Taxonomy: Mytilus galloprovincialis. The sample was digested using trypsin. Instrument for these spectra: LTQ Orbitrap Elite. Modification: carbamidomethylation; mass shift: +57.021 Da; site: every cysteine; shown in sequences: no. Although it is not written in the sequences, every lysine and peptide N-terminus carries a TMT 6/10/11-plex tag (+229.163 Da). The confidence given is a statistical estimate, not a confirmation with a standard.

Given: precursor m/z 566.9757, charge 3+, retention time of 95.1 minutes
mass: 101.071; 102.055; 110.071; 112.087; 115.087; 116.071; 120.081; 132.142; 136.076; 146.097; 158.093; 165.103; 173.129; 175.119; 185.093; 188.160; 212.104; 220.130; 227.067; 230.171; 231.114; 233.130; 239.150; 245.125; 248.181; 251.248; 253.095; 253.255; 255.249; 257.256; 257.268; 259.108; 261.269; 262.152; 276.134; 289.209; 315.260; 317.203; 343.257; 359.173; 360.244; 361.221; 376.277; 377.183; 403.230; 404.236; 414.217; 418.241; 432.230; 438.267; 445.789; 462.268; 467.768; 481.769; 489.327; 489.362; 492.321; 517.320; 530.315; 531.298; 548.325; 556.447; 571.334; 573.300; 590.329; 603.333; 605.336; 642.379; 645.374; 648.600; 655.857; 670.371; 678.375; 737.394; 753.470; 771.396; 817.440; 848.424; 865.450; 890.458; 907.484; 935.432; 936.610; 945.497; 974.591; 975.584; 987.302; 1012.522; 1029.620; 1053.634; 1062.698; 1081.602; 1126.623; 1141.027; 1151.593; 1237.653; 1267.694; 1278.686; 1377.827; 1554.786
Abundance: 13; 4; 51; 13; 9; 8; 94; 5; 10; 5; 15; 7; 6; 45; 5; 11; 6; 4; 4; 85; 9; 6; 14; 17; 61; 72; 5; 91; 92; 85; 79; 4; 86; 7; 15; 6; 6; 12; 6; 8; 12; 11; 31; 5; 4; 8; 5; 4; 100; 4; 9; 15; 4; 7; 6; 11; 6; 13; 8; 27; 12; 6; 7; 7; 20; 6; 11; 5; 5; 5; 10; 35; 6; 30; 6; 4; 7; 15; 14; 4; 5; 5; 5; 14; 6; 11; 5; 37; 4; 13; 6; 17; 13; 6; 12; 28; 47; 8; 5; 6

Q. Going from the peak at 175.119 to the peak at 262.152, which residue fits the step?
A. The observed gap, 87.033, agrees with the residue mass of serine (S), 87.032.

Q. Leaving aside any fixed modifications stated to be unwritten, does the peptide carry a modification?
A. None to report.

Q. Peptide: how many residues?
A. The peptide is 12 residues long.

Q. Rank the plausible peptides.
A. SDVRFQFQTVSR - 0.99

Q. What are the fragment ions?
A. 101.071 imm Q, 112.087 imm R-NH3, 120.081 imm F, 158.093 y1-NH3, 175.119 y1, 230.171 intact tag, 245.125 y2-NH3, 262.152 y2, 289.209 a1, 317.203 b1, 359.173 internal FQT-H2O, 361.221 y3, 377.183 internal FQT, 404.236 a2, 414.217 b2-H2O, 432.230 b2, 462.268 y4, 481.769 b6++, 531.298 b3, 573.300 y5-NH3, 590.329 y5, 670.371 b4-NH3, 737.394 y6, 817.440 b5-NH3, 848.424 y7-NH3, 865.450 y7, 945.497 b6-NH3, 1012.522 y8, 1151.593 y9-NH3, 1237.653 b8, 1267.694 y10

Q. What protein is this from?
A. Vitellogenin (MGAL_10B083961, A0A8B6F3S5), residues 56 to 67.

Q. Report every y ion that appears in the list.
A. y1, y2, y3, y4, y5, y6, y7, y8 and y10.

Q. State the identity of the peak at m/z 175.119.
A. m/z 175.119 = y1; the last residue (R), charge 1+.

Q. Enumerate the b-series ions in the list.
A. b1, b2, b3, b6 and b8.